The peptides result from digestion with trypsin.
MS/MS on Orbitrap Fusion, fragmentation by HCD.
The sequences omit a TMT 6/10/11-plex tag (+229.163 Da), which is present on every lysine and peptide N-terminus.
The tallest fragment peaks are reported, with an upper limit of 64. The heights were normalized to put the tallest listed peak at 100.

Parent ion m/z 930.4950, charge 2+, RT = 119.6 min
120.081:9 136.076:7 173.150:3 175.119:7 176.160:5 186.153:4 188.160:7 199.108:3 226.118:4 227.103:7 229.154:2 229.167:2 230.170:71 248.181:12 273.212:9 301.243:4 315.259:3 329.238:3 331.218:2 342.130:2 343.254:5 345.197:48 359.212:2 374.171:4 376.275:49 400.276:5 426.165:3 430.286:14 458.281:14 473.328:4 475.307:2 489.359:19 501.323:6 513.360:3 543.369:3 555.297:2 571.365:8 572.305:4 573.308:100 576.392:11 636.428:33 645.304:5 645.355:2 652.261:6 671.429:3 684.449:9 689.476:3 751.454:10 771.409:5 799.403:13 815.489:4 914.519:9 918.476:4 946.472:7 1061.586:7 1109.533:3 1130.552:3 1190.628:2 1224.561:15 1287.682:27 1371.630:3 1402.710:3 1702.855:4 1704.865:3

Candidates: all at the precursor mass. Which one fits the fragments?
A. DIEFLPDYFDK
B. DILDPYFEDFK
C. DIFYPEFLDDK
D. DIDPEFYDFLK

(D)
The b and y ions that match come to 4 for A, 6 for B, 4 for C and 17 for D.

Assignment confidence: 0.99
Peaks accounted for: 120.081 is imm(F), 136.076 is imm(Y), 199.108 is internal-PE-CO, 227.103 is internal-PE, 230.170 is tag ion, 342.130 is internal-DPE, 345.197 is b(1), 374.171 is internal-PEF, 376.275 is y(1), 426.165 is internal-FYD, 430.286 is a(2), 458.281 is b(2), 489.359 is y(2), 555.297 is b(3)-H2O, 573.308 is b(3), 636.428 is y(3), 652.261 is internal-PEFYD, 751.454 is y(4), 771.409 is a(5), 799.403 is b(5), 914.519 is y(5), 918.476 is a(6), 946.472 is b(6), 1061.586 is y(6), 1109.533 is b(7), 1190.628 is y(7), 1224.561 is b(8), 1287.682 is y(8), 1371.630 is b(9), 1402.710 is y(9)